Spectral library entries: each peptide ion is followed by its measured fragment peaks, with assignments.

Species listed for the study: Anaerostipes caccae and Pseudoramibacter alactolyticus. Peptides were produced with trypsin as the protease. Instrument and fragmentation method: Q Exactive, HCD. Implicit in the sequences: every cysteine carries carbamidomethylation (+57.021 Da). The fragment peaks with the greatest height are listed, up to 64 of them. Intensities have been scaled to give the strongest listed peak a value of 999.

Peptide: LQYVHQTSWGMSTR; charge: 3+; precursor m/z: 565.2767
```
120.080/444
129.102/976
129.110/162
130.065/149
130.086/231
131.118/499
136.075/572 (imm. Y)
143.117/143
147.112/420
152.070/156
155.092/179
157.097/177
157.133/294
159.091/441 (imm. W)
173.128/232
175.119/363 (y1)
177.100/146
185.128/174
185.165/139
199.181/162
213.089/163
225.124/202 (b2-NH3)
226.118/205
228.134/141
233.164/180
235.144/178
242.149/419 (b2)
244.093/263
266.125/381
276.166/167 (y2)
279.120/150
288.204/337
293.100/159
305.101/141
363.200/247 (y3)
400.198/142 (internal YVH)
451.263/135
485.240/144
511.233/311
516.250/174
518.243/164 (y9-H2O²⁺)
534.266/179
551.262/999 (y5)
556.779/155
562.772/215
595.779/471 (y10²⁺)
596.274/503
605.289/178
663.385/225
676.323/309
703.377/266
718.360/205
726.844/197 (y12²⁺)
737.336/649 (y6)
774.411/202
782.363/357 (y13-NH3²⁺)
785.356/175
789.408/266
824.371/492 (y7)
925.426/584 (y8)
926.404/253
993.501/364
1053.478/680 (y9)
1190.541/270 (y10)
```
Confidence in the match: 0.99

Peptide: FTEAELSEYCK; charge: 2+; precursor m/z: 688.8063
```
99.056/122
101.072/301
102.056/252 (imm. E)
110.072/388
115.087/100
120.081/823 (imm. F)
129.102/742 (y1-H2O)
130.086/285 (y1-NH3)
136.076/266 (imm. Y)
143.081/119
143.118/383
147.113/329 (y1)
155.082/144
171.113/133
173.093/136
175.088/104
175.119/290
176.107/225
187.087/121
187.144/99
199.180/102
201.087/183
201.123/147
203.102/112
219.149/104
221.128/375 (a2)
226.118/125
230.129/136
231.113/206 (b2-H2O)
246.124/175
249.123/214 (b2)
258.123/107
274.119/136
301.115/236
307.143/259 (y2)
360.157/180 (b3-H2O)
470.203/242 (y3)
537.278/113
544.319/211
581.327/243
599.248/121 (y4)
615.352/173
647.838/130
655.846/122
656.357/999
679.838/110
680.323/119
686.277/296 (y5)
686.389/273
799.360/172 (y6)
850.415/332
875.502/196
911.499/129
922.408/97
928.401/177 (y7)
963.488/289
993.514/110
999.440/286 (y8)
1002.506/146
1076.562/148
1083.518/272
1084.545/574
1128.474/262 (y9)
1229.529/104 (y10)
```
Confidence in the match: 0.99

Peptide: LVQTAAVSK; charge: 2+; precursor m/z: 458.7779
```
69.071/36
70.066/175
72.081/441 (imm. V)
74.061/59 (imm. T)
75.056/31
82.066/28
84.045/93 (imm. Q-NH3)
84.081/255 (imm. K-NH3)
86.061/22
86.097/999 (imm. L/I)
87.056/79
88.040/63
100.076/45
101.071/204 (imm. Q)
102.055/27
110.072/124
115.051/29
115.087/35
117.066/21
119.082/34
120.081/29
127.087/22
129.102/310 (y1-H2O)
130.087/79 (y1-NH3)
136.075/60
141.102/27
143.119/30 (internal AV-CO)
147.113/90 (y1)
152.071/26
155.118/22
171.113/31 (internal AV)
175.119/63
183.114/54
185.165/691 (a2)
200.140/105 (internal VQ-CO)
201.124/22
213.160/138 (b2)
228.135/102 (internal VQ)
230.115/44 (internal QT)
234.145/150 (y2)
238.121/23
244.129/64 (internal TAA)
266.114/27
272.172/22
284.123/34
301.152/26 (internal QTA)
315.202/25 (y3-H2O)
318.052/25
327.167/28
333.213/77 (y3)
343.200/29 (internal TAAV)
343.695/129 (y7-H2O²⁺)
355.162/76
372.188/43 (internal QTAA)
398.421/22
398.477/24
404.250/49 (y4)
453.243/51
471.256/33
475.286/66 (y5)
576.335/133 (y6)
686.378/66 (y7-H2O)
687.367/119 (y7-NH3)
704.395/185 (y7)
```
Confidence in the match: 0.99

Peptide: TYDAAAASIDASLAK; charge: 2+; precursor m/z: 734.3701
```
101.071/151
110.071/83
115.087/96 (internal AA-CO)
120.081/136
128.082/162
129.102/430 (y1-H2O)
130.087/150 (y1-NH3)
136.075/369 (imm. Y)
136.084/60
143.082/72 (internal AA)
147.113/187 (y1)
159.077/100 (internal AS)
169.096/91
173.128/459
175.119/143
187.071/155 (internal DA)
194.064/67
201.123/203 (y2-NH3)
218.149/95 (y2)
230.113/87 (internal AAS)
237.123/999 (a2)
238.123/74
258.108/91 (internal DAA)
258.145/99
265.118/152 (b2)
279.097/128 (internal YD)
350.134/115 (internal YDA)
380.144/475 (b3)
418.268/107 (y4)
451.176/93 (b4)
489.300/135 (y5)
504.208/97 (b5-H2O)
533.452/82
604.323/161 (y6)
804.438/254 (y8)
875.486/468 (y9)
876.471/182
946.523/399 (y10)
947.514/134
1008.447/92
1017.540/209 (y11)
1063.486/134
1088.586/151 (y12)
1203.625/317 (y13)
```
Confidence in the match: 0.99